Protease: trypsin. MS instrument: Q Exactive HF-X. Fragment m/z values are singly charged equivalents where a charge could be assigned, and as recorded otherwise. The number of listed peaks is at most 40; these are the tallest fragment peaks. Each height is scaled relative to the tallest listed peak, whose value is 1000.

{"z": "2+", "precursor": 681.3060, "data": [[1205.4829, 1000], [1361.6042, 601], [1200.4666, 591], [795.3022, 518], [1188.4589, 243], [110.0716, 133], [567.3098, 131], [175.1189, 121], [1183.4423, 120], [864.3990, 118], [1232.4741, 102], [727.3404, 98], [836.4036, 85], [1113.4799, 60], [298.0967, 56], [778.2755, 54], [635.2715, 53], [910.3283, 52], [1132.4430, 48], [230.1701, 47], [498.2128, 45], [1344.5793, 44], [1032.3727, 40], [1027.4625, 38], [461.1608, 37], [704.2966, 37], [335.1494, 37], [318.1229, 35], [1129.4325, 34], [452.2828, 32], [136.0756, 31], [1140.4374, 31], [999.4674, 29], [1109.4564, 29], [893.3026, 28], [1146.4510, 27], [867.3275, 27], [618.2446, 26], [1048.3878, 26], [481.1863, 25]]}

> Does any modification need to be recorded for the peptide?
Modified: yes (a TMTpro tag on the N-terminus, carbamidomethylation on C3 and carbamidomethylation on C6).

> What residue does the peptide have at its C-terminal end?
R, that is, arginine.

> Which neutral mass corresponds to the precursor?
The expression (m/z − 1.00728) × 2 evaluates to 1360.597 Da.

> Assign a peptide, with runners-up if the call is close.
[+304.2071]-FDC[+57.0215]HYC[+57.0215]R
ID confidence: very high, 99%

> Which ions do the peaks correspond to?
175.1189,y_1
335.1494,y_2
498.2128,y_3
635.2715,y_4
795.3022,y_5
910.3283,y_6
452.2828,b_1
567.3098,b_2
727.3404,b_3
864.3990,b_4
1027.4625,b_5
318.1229,y_2-NH3
481.1863,y_3-NH3
618.2446,y_4-NH3
778.2755,y_5-NH3
893.3026,y_6-NH3
836.4036,a_4
999.4674,a_5
1361.6042,parent
461.1608,C[+57.0215]HY internal
110.0716,imm. H
136.0756,imm. Y

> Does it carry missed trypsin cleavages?
Missed cleavages: none.

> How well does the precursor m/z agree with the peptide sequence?
From the calculated m/z, 681.3061, an error of -0.2 ppm follows.